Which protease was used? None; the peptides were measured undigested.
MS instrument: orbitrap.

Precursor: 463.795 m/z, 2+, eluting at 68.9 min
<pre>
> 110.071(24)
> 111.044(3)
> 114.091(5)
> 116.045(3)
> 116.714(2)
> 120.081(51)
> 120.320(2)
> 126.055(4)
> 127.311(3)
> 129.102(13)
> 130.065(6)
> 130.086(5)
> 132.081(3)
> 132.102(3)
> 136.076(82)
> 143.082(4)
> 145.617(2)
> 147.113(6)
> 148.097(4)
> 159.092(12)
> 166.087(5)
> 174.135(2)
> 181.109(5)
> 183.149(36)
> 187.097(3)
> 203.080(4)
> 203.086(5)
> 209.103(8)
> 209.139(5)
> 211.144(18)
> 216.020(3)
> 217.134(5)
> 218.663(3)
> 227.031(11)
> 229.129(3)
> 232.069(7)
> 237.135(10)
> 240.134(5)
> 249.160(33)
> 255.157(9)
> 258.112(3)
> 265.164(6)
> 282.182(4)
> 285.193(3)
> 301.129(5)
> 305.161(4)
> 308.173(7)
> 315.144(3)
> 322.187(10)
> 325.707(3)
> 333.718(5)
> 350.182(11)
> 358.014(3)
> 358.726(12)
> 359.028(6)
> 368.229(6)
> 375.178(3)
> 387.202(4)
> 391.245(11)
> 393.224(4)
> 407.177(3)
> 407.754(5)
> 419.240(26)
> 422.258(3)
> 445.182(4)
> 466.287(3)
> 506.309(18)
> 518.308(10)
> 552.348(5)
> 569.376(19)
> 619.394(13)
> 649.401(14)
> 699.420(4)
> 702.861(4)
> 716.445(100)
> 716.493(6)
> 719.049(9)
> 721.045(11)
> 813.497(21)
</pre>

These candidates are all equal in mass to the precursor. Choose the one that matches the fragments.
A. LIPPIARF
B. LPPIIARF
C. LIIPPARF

B, LPPIIARF.

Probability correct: 99%
Fragment annotation: 716.445 is y6; 120.081 is Imm-F; 183.149 is a2; 813.497 is y7; 506.309 is y4; 211.144 is b2; 619.394 is y5; 358.726 is y6^2; 322.187 is y2; 166.087 is y1; 305.161 is y2-NH3; 699.420 is y6-NH3; 393.224 is y3